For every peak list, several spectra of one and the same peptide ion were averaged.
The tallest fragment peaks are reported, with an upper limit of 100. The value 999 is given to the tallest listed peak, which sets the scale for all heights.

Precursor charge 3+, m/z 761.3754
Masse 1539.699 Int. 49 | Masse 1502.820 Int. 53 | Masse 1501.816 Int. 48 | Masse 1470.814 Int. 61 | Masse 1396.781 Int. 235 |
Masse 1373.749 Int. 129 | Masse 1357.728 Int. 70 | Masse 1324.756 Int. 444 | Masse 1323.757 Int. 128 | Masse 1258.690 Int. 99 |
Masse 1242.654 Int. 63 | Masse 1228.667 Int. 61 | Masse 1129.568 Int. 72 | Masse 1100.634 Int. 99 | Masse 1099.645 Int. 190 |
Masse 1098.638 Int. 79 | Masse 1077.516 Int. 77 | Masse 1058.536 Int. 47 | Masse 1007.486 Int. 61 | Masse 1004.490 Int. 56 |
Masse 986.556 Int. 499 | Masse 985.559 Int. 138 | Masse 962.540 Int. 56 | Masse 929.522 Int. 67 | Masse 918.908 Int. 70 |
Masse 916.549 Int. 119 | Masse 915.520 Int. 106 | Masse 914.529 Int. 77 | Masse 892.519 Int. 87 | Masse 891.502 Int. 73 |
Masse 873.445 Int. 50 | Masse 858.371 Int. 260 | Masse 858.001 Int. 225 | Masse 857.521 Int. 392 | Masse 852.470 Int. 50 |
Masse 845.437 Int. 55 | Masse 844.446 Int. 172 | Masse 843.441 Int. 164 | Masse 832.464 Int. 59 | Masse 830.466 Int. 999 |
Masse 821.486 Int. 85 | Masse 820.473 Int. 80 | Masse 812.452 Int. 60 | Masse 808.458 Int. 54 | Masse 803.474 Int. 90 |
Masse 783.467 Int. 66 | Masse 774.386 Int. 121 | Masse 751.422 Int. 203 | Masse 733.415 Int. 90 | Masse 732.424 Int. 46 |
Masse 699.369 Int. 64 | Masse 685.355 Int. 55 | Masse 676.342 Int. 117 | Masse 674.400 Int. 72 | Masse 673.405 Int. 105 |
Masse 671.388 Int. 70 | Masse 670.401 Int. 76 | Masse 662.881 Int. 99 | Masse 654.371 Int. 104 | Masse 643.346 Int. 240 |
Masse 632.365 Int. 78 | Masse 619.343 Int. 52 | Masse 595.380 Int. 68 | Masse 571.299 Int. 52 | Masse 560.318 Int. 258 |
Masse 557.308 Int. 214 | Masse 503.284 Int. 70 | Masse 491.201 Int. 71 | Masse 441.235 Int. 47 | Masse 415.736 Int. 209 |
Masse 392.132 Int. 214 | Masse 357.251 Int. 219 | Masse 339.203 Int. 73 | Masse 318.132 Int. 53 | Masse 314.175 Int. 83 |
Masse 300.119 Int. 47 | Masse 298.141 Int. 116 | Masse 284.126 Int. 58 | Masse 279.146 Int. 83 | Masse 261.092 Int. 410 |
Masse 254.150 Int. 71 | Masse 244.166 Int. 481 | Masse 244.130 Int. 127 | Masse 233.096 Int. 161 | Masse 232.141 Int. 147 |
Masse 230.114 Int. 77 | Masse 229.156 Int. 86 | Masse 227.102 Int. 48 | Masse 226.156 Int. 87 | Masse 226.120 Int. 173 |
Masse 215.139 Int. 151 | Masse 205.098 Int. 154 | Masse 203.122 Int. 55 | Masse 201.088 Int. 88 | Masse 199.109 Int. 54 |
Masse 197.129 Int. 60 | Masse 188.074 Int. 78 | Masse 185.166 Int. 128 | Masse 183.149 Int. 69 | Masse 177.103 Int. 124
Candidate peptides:
#1 MEMVYCLP[Oxidation]AELGVPTTSSPLK (confidence 65%)
#2 MEM[Oxidation]VYCLPAELGVPTTSSPLK (confidence 35%)
Positional isomers that this scan does not fully resolve.
Taxon: Escherichia coli
Fragment assignments for the first candidate:
830.466 → y(8)
986.556 → y(10)
261.092 → b(2)
357.251 → y(3)
392.132 → b(3)
415.736 → y(8)(2+)
1099.645 → y(11)
233.096 → a(2)
1100.634 → y(11) 13C
733.415 → y(7)
314.175 → internal AEL
632.365 → y(6)
254.150 → internal GVP
491.201 → b(4)
812.452 → y(8)-H2O

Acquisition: organism=Escherichia coli. Fragmentation was done with HCD.